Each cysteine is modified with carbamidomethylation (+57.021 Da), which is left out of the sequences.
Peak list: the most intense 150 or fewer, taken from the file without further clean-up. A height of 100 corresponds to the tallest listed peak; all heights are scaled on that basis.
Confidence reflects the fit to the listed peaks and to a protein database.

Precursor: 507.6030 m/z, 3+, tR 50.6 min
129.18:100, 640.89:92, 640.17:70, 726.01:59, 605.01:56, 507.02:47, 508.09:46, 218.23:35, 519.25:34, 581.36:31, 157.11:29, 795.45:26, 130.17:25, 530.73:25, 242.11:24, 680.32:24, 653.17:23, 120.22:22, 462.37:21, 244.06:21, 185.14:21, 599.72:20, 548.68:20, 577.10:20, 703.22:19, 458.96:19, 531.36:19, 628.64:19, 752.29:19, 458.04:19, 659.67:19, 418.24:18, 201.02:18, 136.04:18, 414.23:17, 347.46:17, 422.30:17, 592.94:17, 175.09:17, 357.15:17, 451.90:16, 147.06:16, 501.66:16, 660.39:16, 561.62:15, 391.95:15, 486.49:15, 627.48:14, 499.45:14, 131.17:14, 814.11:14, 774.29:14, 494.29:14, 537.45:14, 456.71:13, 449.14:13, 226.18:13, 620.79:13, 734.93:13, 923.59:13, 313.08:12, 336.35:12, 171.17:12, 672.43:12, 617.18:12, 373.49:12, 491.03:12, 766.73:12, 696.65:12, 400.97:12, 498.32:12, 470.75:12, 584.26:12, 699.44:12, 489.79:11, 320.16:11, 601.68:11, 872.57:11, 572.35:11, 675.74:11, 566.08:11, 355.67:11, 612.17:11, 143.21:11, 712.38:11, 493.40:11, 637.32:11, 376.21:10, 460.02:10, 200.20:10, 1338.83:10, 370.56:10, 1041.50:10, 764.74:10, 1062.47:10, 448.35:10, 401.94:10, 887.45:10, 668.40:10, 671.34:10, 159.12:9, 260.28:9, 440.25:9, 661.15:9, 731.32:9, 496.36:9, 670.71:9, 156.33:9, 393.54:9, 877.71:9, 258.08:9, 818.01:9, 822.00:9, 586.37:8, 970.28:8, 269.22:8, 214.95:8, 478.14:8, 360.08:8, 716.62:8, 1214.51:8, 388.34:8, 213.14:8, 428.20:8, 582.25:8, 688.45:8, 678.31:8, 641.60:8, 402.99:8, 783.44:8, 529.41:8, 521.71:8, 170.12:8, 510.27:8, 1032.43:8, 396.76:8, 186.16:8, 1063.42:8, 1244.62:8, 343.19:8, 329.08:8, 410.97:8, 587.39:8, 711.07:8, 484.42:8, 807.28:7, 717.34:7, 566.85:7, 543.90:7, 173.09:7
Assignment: AGIAGDIKDVYAEAK
Reliability: high, 99%
Mods: none | Chemical formula: C67H109N17O23 | Calculated mass: 1519.7882 Da | Mass error: -0.7 ppm | Backbone bonds with an ion: 10 of 14 | From protein: UPF0335 protein BK022_24425 (BK022_24425, A0A1S1P472) | Protein positions: 34-48 | Species: Methylorubrum extorquens | Observed mass: 1519.787 Da | Order not shown by the fragments: A1-I3, G5-D6, A12-E13
Identified fragments: 129.18 b2 or y1-H2O, 136.04 immonium Y, 147.06 y1, 218.23 y2, 242.11 b3, 418.24 y4, 519.25 y9(2+), 581.36 y5, 582.25 y5+i, 605.01 y11(2+), 640.17 y12(2+), 680.32 y6, 795.45 y7, 923.59 y8

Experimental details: Organism of origin: Methylorubrum extorquens PA1. The sample: strain: PA1; material: bacterial cells; setting: in planta (Arabidopsis thaliana phyllosphere). Proteins were proteolysed with trypsin. Acquisition details: instrument Orbitrap Fusion, fragmentation HCD. Fragment tolerance: 0.5 m/z.